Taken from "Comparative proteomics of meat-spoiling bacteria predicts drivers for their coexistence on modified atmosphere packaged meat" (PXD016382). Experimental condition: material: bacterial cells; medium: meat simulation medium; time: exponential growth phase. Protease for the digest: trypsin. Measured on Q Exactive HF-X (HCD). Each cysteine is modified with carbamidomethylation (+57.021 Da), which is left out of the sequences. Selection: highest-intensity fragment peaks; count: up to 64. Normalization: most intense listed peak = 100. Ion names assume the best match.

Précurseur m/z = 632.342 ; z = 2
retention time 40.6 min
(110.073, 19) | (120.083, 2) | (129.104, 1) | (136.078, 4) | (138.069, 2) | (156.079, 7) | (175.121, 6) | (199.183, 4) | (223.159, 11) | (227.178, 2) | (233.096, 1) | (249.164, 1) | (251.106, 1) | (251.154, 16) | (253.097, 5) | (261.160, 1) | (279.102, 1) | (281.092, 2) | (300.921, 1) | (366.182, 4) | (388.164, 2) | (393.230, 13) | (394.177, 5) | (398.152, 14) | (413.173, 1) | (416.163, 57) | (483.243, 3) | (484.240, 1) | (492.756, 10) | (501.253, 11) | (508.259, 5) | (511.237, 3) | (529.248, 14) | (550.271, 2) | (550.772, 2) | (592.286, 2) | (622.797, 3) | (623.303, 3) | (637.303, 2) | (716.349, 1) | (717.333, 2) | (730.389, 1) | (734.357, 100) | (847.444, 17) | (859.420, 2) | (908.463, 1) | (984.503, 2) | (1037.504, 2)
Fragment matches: -
Putative peptide: not identified
Observed mass: 1262.669 Da